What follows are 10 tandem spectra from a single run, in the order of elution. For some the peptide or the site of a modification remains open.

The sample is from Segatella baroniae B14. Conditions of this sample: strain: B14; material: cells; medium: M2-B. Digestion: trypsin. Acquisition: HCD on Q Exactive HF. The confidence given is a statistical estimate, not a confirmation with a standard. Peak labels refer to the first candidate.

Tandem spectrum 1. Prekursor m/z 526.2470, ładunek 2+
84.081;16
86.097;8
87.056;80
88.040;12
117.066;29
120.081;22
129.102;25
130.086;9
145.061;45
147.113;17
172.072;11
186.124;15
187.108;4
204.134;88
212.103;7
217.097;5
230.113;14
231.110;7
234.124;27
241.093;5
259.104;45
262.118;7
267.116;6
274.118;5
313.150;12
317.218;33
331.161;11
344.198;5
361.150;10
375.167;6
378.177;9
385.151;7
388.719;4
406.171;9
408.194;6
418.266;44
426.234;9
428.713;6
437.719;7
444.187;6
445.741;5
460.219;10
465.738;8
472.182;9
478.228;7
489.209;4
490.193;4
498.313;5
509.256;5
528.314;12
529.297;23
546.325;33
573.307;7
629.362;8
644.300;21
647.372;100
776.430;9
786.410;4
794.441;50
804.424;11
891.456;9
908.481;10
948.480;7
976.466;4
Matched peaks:
y5: 644.30
b3: 408.19
b3-CH4SO: 344.20
a2: 267.12
Imm-L/I: 86.10
Imm-N: 87.06
Imm-F: 120.08
Ranked matches:
  M(+15.99)FIPENER - weak, 60%
Likely interfering peptide: SGNFTQTIGK, 2+, precursor 526.77. Ions: b2 145.06, y1 147.11, y2 204.13, b3 259.10, y3 317.22, b4 406.17, y4 418.27, y5 546.33, y6 647.37, y7 794.44, y8 908.48

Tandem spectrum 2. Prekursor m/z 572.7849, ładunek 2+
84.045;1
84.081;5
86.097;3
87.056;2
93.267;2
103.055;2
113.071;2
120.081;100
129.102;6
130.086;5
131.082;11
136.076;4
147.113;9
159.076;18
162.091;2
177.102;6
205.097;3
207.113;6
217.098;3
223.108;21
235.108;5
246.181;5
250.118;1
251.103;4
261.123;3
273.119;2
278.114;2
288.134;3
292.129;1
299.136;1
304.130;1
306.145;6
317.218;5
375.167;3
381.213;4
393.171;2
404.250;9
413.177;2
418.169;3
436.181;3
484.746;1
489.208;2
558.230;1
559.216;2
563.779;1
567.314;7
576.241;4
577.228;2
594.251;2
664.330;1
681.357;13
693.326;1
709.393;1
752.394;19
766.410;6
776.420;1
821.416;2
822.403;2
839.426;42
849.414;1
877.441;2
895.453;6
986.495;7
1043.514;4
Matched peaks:
y1: 147.11
y2: 246.18
y3: 317.22
y4: 404.25
y5: 567.31
y6: 681.36
y7: 752.39
y8: 839.43
y9: 986.50
y10: 1043.51
b2: 159.08
b3: 306.15
y1-H2O: 129.10
y1-NH3: 130.09
y6-NH3: 664.33
y8-H2O: 821.42
y8-NH3: 822.40
y9-H2O++: 484.75
b3-H2O: 288.13
b4-H2O: 375.17
a2: 131.08
p-H2O++: 563.78
internal GF-CO: 177.10
internal GF: 205.10
internal FS-CO: 207.11
internal FS-H2O: 217.10
internal FS: 235.11
internal NY-CO: 250.12
internal SAN: 273.12
internal NY: 278.11
internal GFS: 292.13
internal SANY: 436.18
Imm-K-NH3: 84.08
Imm-N: 87.06
Imm-F: 120.08
Imm-Y: 136.08
Ranked matches:
  TGFSANYSAVK - very strong, 99%
Modifications: none
Calculated monoisotopic mass: 1143.5560 Da
Precursor mass error: -0.7 ppm
Matched intensity: 80%
Bond coverage: 10 of 10
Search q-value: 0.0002
Likely interfering peptide: SYEGGATVSFK, 2+, precursor 573.28. Ions: b2 251.10, y3 381.21, y7 709.39, y8 766.41, y9 895.45

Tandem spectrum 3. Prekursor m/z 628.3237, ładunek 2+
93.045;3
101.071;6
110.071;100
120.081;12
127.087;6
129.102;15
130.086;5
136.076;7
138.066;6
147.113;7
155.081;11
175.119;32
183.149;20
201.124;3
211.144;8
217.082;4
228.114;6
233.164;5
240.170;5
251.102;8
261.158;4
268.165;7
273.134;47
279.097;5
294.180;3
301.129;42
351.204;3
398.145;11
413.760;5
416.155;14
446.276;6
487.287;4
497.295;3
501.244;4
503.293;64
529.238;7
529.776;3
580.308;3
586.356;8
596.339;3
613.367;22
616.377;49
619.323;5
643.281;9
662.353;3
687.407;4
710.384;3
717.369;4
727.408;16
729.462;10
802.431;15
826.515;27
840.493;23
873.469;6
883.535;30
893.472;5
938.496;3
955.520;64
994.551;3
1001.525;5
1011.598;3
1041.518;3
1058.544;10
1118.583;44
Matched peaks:
y1: 175.12
y5: 613.37
y6: 727.41
y7: 840.49
y8: 955.52
y9: 1118.58
b2: 301.13
b3: 416.16
b4: 529.24
b5: 643.28
y5-NH3: 596.34
y6-NH3: 710.38
y8-NH3: 938.50
b3-H2O: 398.15
a2: 273.13
a4: 501.24
p-H2O++: 619.32
internal PI-CO: 183.15
internal PI: 211.14
internal YD-CO: 251.10
internal YD: 279.10
Imm-H: 110.07
Imm-Y: 136.08
Ranked matches:
  HYDINPIIDR - very strong, 99%
Modifications: none
Calculated monoisotopic mass: 1254.6357 Da
Precursor mass error: -2.3 ppm
Matched intensity: 57%
Bond coverage: 6 of 9
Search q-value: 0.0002

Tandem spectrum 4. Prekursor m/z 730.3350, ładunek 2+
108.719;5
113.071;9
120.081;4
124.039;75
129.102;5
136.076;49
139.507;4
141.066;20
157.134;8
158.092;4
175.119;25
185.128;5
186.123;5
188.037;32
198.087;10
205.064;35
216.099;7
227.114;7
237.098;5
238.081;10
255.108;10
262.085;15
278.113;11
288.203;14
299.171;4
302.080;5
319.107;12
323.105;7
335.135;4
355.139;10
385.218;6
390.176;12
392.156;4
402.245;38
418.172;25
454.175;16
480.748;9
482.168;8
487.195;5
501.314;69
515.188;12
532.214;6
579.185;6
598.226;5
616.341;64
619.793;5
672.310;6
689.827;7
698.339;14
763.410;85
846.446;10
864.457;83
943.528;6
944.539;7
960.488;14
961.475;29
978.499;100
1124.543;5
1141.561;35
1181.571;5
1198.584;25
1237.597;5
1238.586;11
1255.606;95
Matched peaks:
y1: 175.12
y2: 288.20
y3: 402.25
y4: 501.31
y5: 616.34
y6: 763.41
y7: 864.46
y8: 978.50
y9: 1141.56
y10: 1198.58
y11: 1255.61
b2: 205.06
b3: 262.09
b4: 319.11
b5: 482.17
y1-NH3: 158.09
y3-NH3: 385.22
y7-H2O: 846.45
y8-H2O: 960.49
y8-NH3: 961.48
y8-H2O++: 480.75
y9-NH3: 1124.54
y11-H2O: 1237.60
y11-NH3: 1238.59
y11-NH3++: 619.79
b2-CH4SO: 141.07
b3-CH4SO: 198.09
b4-CH4SO: 255.11
b5-CH4SO: 418.17
b6-CH4SO: 532.21
b6-NH3: 579.19
a5: 454.18
p-CH4SO++: 698.34
internal NT: 216.10
internal YN: 278.11
internal GYN: 335.14
internal GGYN: 392.16
Imm-F: 120.08
Imm-Y: 136.08
Ranked matches:
  GM(+15.99)GGYNTFDVNLR - very strong, 99%
Modifications: oxidation on M2
Calculated monoisotopic mass: 1458.6562 Da
Precursor mass error: -0.5 ppm
Matched intensity: 79%
Bond coverage: 11 of 12
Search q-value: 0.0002

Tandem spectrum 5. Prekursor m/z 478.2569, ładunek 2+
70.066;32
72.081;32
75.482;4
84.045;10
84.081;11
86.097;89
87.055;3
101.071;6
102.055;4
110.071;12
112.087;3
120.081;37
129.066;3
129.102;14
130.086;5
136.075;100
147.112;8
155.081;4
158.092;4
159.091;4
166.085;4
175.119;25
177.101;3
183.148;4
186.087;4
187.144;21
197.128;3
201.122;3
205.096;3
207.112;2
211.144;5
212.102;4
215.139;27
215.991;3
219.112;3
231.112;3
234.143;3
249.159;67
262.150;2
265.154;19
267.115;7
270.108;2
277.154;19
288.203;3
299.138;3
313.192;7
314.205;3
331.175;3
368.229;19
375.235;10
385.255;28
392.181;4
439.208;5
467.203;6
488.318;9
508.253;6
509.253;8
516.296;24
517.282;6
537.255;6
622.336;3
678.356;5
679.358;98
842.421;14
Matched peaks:
y1: 175.12
y2: 288.20
y3: 385.26
y4: 516.30
y5: 679.36
y6: 842.42
b2: 277.15
y1-NH3: 158.09
y3-NH3: 368.23
a2: 249.16
internal PL-CO: 183.15
internal PL: 211.14
Imm-P: 70.07
Imm-L/I: 86.10
Imm-R-NH3: 112.09
Imm-Y: 136.08
Ranked matches:
  LYYMPLR - very strong, 99%
Modifications: none
Calculated monoisotopic mass: 954.4997 Da
Precursor mass error: -0.5 ppm
Matched intensity: 60%
Bond coverage: 6 of 6
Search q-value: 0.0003

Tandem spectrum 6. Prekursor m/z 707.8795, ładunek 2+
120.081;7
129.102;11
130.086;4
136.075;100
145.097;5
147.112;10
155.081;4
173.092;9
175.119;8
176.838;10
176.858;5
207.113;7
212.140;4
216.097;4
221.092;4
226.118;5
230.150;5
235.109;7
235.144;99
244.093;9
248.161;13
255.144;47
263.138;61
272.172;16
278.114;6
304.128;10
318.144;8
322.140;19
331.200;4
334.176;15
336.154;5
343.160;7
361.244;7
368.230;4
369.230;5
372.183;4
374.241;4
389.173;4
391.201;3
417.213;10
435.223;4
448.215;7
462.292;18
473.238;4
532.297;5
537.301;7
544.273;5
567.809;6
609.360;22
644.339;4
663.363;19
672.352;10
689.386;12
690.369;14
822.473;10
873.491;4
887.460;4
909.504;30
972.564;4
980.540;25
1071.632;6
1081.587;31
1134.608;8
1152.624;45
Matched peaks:
y1: 147.11
y2: 248.16
y3: 361.24
y4: 462.29
y5: 609.36
y7: 822.47
y8: 909.50
y9: 980.54
y10: 1081.59
y11: 1152.62
b2: 263.14
b3: 334.18
b4: 435.22
y1-H2O: 129.10
y1-NH3: 130.09
y2-H2O: 230.15
y10-H2O++: 532.30
y11-H2O: 1134.61
y11-H2O++: 567.81
b4-H2O: 417.21
a2: 235.14
internal AT-CO: 145.10
internal AT-H2O: 155.08
internal AT: 173.09
internal YA-CO: 207.11
internal YA: 235.11
internal YAT-H2O: 318.14
internal YAT: 336.15
internal SNVF: 448.22
Imm-F: 120.08
Imm-Y: 136.08
Ranked matches:
  VYATASNVFTITK - very strong, 99%
Modifications: none
Calculated monoisotopic mass: 1413.7504 Da
Precursor mass error: -4.2 ppm
Matched intensity: 68%
Bond coverage: 10 of 12
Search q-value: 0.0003

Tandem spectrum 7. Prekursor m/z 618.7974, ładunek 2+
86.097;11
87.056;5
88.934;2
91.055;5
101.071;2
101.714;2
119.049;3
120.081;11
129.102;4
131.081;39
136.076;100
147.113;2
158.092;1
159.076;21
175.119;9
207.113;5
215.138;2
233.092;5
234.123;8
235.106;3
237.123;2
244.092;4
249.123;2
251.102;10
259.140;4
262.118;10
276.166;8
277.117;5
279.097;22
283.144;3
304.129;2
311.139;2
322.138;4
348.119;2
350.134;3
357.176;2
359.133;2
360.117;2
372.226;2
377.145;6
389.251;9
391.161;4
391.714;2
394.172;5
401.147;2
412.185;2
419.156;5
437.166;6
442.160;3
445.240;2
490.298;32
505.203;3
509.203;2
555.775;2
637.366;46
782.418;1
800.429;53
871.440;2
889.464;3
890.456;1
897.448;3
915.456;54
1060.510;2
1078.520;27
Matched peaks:
y1: 175.12
y2: 276.17
y3: 389.25
y4: 490.30
y5: 637.37
y6: 800.43
y7: 915.46
y8: 1078.52
b2: 159.08
b3: 322.14
b4: 437.17
y1-NH3: 158.09
y2-NH3: 259.14
y3-NH3: 372.23
y6-H2O: 782.42
y6-H2O++: 391.71
y7-H2O: 897.45
y8-H2O: 1060.51
b3-H2O: 304.13
b4-H2O: 419.16
a2: 131.08
internal AY-CO: 207.11
internal TI: 215.14
internal AY: 235.11
internal FT: 249.12
internal YD-CO: 251.10
internal YD: 279.10
internal YF-CO: 283.14
internal YF: 311.14
internal AYD: 350.13
internal YFT: 412.19
internal YDY: 442.16
Imm-L/I: 86.10
Imm-F: 120.08
Imm-Y: 136.08
Ranked matches:
  SAYDYFTITR - very strong, 99%
Modifications: none
Calculated monoisotopic mass: 1235.5823 Da
Precursor mass error: -1.6 ppm
Matched intensity: 84%
Bond coverage: 8 of 9
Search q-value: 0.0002

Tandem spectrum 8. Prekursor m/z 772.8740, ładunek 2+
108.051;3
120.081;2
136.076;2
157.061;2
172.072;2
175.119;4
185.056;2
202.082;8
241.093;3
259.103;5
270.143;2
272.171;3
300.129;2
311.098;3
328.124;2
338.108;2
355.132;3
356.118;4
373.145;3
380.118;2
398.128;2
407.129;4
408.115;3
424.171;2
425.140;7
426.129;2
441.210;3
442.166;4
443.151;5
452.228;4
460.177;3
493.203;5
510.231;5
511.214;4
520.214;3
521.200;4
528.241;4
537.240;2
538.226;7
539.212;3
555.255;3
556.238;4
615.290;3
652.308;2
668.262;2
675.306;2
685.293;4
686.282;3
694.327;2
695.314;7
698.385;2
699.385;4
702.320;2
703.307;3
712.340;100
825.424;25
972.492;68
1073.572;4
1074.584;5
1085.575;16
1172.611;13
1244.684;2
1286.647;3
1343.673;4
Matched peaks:
y1: 175.12
y4: 452.23
y5: 615.29
y6: 712.34
y7: 825.42
y8: 972.49
y9: 1085.58
y10: 1172.61
y11: 1286.65
y12: 1343.67
b2: 202.08
b3: 259.10
b4: 373.15
b5: 460.18
y6-NH3: 695.31
b2-NH3: 185.06
b3-H2O: 241.09
b4-H2O: 355.13
b4-NH3: 356.12
b5-H2O: 442.17
b5-NH3: 443.15
b6-H2O: 555.26
b6-NH3: 556.24
b7-H2O: 702.32
b7-NH3: 703.31
internal NG: 172.07
internal PYGGY: 538.23
Imm-F: 120.08
Imm-Y: 136.08
Ranked matches:
  SNGNSIFIPYGGYR - very strong, 99%
Modifications: none
Calculated monoisotopic mass: 1543.7419 Da
Precursor mass error: -5.5 ppm
Matched intensity: 75%
Bond coverage: 10 of 13
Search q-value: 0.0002

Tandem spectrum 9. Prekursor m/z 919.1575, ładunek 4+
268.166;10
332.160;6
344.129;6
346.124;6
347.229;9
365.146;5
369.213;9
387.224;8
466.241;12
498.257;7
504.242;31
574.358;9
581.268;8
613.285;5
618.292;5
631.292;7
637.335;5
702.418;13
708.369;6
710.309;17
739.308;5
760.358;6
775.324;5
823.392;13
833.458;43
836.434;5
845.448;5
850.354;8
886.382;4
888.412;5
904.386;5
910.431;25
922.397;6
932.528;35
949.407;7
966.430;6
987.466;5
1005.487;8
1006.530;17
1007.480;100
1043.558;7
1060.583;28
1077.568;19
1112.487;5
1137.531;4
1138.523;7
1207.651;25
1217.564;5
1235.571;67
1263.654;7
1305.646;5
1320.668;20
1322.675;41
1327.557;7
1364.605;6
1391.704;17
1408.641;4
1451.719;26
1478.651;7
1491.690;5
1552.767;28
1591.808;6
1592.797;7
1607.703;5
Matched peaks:
y3: 466.24
y4: 581.27
y5: 710.31
y6: 823.39
y7: 910.43
y8: 1007.48
y8++: 504.24
y9: 1138.52
y10: 1235.57
y10++: 618.29
y11: 1364.61
y12: 1478.65
y13: 1607.70
b7: 775.32
b8: 922.40
b11: 1327.56
y10-H2O: 1217.56
b3-H2O: 344.13
b8-H2O: 904.39
internal SNY: 365.15
Ranked matches:
  EMTPNTTFYNQYVSNYLENEPMPSIEDQYR - strong, 90%
Modifications: none
Calculated monoisotopic mass: 3672.6025 Da
Precursor mass error: -0.4 ppm
Matched intensity: 40%
Bond coverage: 14 of 29
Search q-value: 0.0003
Likely interfering peptide: ATITEDFQVMQNLVTK, 2+, precursor 919.47. Ions: y3 347.23, b4 387.22, y5 574.36, b6 631.29, y6 702.42, y7 833.46, y8 932.53, b9 1005.49, y9 1060.58, y10 1207.65, y11 1322.68, y12 1451.72, y13 1552.77

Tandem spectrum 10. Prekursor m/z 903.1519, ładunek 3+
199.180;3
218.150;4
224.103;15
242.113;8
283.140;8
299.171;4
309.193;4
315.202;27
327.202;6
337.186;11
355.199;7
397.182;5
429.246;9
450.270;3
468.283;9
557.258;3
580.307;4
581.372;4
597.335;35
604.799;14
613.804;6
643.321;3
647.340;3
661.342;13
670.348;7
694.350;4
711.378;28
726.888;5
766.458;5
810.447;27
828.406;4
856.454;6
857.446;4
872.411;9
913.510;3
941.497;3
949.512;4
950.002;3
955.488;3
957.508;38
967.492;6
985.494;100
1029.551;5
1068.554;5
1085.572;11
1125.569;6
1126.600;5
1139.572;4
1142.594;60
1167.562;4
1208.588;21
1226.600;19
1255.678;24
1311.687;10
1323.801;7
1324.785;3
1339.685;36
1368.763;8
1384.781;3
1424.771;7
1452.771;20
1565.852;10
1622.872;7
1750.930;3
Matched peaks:
y2: 218.15
y3: 315.20
y4: 429.25
y6: 597.34
y6++: 299.17
y7: 711.38
y8: 810.45
y9: 957.51
y10: 1085.57
y11: 1142.59
y12: 1255.68
y13: 1368.76
b6: 670.35
b8: 872.41
b9: 985.49
b11: 1139.57
b12: 1226.60
b12++: 613.80
b13: 1339.69
b14: 1452.77
b14++: 726.89
b15: 1565.85
b16: 1622.87
b17: 1750.93
b18++: 949.51
y6-NH3: 580.31
y7-NH3: 694.35
y10-NH3: 1068.55
y11-NH3: 1125.57
b9-H2O: 967.49
b12-H2O: 1208.59
b12-H2O++: 604.80
b13-H2O++: 661.34
a13: 1311.69
a14: 1424.77
internal PGS-H2O: 224.10
internal PGS: 242.11
internal NPA: 283.14
internal SIPG: 355.20
internal NPAN: 397.18
internal PGSII: 468.28
Ranked matches:
  AAEELRDSIPGSIILGQFVNPANPAK - very strong, 99%
Modifications: none
Calculated monoisotopic mass: 2706.4341 Da
Precursor mass error: -0.1 ppm
Matched intensity: 87%
Bond coverage: 16 of 25
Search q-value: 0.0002